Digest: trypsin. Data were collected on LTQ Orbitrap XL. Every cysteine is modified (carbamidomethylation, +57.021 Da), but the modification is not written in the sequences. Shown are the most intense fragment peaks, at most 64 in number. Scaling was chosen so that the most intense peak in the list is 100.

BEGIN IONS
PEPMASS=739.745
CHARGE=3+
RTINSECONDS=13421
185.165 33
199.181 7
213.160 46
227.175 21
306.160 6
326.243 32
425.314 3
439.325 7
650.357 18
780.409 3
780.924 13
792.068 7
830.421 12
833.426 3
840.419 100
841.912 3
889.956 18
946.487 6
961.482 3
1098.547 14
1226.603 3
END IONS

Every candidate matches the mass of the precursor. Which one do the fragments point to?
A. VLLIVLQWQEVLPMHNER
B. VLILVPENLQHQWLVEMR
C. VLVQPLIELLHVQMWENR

The answer is B, VLILVPENLQHQWLVEMR. Per candidate, the matched b and y ions number 6 for A, 11 for B and 1 for C.

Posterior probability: 99%
Peaks accounted for: 185.17 a2, 199.18 internal LI-CO, 213.16 b2, 227.18 internal LI, 306.16 y2, 326.24 b3, 439.33 b4, 833.43 y6, 840.42 y13++, 889.96 y14++, 946.49 y15++, 961.48 y7, 1098.55 y8, 1226.60 y9